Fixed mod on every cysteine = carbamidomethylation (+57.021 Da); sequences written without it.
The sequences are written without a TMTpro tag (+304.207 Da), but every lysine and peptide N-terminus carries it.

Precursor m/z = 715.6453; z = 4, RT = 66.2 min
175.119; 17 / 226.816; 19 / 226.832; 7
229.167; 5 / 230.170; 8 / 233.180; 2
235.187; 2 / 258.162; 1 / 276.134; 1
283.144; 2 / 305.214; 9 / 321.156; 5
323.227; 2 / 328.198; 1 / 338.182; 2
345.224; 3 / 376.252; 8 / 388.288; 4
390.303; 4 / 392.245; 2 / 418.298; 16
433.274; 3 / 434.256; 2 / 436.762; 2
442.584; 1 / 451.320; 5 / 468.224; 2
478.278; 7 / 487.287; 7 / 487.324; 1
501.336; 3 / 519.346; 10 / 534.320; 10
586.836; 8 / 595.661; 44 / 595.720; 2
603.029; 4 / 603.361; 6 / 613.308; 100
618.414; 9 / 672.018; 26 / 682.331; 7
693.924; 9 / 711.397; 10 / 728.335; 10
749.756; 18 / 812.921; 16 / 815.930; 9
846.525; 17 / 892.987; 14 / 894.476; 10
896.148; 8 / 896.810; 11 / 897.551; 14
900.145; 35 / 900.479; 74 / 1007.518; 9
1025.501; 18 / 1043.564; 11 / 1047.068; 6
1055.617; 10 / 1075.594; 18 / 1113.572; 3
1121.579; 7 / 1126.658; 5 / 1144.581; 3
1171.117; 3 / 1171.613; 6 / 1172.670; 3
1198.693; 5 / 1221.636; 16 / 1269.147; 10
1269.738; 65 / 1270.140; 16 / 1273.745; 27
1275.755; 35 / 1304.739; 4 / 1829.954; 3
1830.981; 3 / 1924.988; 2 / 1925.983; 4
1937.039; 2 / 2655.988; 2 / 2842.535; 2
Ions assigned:
ion	m/z
y1	175.119
internal GAF	276.134
tag ion	305.214
y2-NH3	321.156
y2	338.182
a1	390.303
b1	418.298
y3-NH3	468.224
b2-H2O	501.336
b2	519.346
y13³⁺	595.661
y5	613.308
b3	618.414
y15³⁺	672.018
y6	728.335
b15³⁺	749.756
b5	846.525
y13²⁺	892.987
y15²⁺	1007.518
y9	1025.501
b7	1075.594
y17²⁺	1121.579
y18²⁺	1171.117
y18²⁺ iso1	1171.613
y19²⁺	1221.636
Best match: ITVLDNDGNRKPISN[Deamidated]GAFYR (99%)
Calculated monoisotopic mass: 2858.5536 Da; Bonds covered: 10 of 19

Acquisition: The peptides come from proteins digested with trypsin. Spectrometer: Orbitrap Fusion Lumos.